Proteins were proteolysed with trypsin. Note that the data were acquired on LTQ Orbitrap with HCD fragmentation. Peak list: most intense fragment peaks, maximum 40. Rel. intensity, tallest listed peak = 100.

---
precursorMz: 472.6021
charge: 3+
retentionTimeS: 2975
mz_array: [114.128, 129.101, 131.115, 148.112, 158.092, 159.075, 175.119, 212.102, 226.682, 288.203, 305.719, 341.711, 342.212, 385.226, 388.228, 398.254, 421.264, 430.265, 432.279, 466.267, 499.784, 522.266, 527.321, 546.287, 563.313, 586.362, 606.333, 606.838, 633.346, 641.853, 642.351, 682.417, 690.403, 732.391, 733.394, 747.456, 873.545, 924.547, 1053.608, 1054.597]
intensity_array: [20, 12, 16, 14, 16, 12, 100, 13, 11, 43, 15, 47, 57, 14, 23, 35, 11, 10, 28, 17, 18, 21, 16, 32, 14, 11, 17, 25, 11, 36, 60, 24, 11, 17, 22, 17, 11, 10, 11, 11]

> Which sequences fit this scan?
[+32.0564]-TASAEEIK[+32.0564]AFER (90%)

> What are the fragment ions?
175.12,y1+
341.71,y5++
641.85,y11++
398.25,y6++
606.84,y10++ 13C
682.42,y5+
522.27,y4+
606.33,y10++
158.09,y1-NH3+
633.35,y11-NH3++
924.55,y7+